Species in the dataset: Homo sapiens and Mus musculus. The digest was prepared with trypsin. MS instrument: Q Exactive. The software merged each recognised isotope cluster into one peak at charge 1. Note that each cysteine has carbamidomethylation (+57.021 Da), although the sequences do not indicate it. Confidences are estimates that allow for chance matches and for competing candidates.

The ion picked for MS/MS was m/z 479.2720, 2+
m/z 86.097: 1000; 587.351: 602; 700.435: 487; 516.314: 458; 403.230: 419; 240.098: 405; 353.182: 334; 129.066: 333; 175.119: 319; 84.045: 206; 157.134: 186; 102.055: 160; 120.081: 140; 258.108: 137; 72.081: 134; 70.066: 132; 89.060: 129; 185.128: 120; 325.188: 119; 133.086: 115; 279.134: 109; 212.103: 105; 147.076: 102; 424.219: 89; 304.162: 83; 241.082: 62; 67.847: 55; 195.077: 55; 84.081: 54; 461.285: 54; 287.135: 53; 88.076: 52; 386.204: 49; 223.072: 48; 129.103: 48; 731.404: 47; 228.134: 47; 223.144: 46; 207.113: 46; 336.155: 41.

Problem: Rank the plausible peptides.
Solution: {"EQLAIVER": "firm"}

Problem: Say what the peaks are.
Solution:
72.081: Imm-V
84.045: Imm-E-18
86.097: Imm-L/I
102.055: a1
157.134: int(LA-28)
175.119: y1
185.128: int(LA)
240.098: b2-18
241.082: b2-17
258.108: b2
287.135: y2-17
304.162: y2
353.182: b3-18
386.204: y3-17
403.230: y3
424.219: b4-18
516.314: y4
587.351: y5
700.435: y6

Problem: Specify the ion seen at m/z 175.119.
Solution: It is y1 at m/z 175.119: the last residue (R), charge 1+.

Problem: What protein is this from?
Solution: Myosin-3 (MYH3, P11055, Homo sapiens), residues 1670 to 1677 (shared; other genes: 5).